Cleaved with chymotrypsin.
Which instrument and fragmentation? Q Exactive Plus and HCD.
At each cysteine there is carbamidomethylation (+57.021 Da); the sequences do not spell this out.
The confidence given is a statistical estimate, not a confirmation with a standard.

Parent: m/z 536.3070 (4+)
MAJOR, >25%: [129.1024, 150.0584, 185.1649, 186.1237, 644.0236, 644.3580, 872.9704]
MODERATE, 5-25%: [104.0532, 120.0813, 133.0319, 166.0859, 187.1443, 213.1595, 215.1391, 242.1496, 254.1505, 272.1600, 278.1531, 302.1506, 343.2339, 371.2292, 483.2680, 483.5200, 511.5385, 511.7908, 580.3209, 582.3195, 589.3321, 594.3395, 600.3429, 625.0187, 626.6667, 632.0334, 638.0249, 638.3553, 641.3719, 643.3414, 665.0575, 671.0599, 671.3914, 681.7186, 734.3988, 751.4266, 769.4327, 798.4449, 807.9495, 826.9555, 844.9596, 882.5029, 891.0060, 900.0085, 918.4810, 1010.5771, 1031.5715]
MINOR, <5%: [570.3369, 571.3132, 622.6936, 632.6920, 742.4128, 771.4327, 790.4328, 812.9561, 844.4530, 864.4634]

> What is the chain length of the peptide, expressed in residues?
Residue count: 20.

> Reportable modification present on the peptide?
No.

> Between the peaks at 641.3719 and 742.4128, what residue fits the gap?
Between the peaks lies a gap of 101.0409, matching threonine (T), for which the residue mass is 101.0477.

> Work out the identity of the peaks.
y(1) at 150.0584; y(2) at 278.1531; y(7) at 790.4328; y(8) at 918.4810; y(9) at 1031.5715; y(10) 2+ at 580.3209; y(11) 2+ at 644.3580; y(13) 2+ at 751.4266; y(15) 2+ at 844.4530; y(16) 2+ at 872.9704; y(16) 3+ at 582.3195; y(17) 3+ at 625.0187; y(18) 3+ at 644.0236; y(18) 4+ at 483.2680; y(19) 3+ at 681.7186; y(19) 4+ at 511.5385; b(2) at 213.1595; b(7) at 641.3719; b(8) at 742.4128; b(16) 3+ at 570.3369; b(17) 3+ at 589.3321; b(19) 3+ at 665.0575; y(10)-H2O 2+ at 571.3132; y(16)-NH3 2+ at 864.4634; a(2) at 185.1649; GK internal at 186.1237; TI-CO internal at 187.1443; TI internal at 215.1391; QL internal at 242.1496; TIK internal at 343.2339; immonium M at 104.0532; y(18) 4+ isotope at 483.5200; y(19) 4+ isotope at 511.7908; y(15) 2+ isotope at 844.9596

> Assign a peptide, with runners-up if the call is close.
1) VIGKGGETIKQLQERAGVKM (prob. 99%)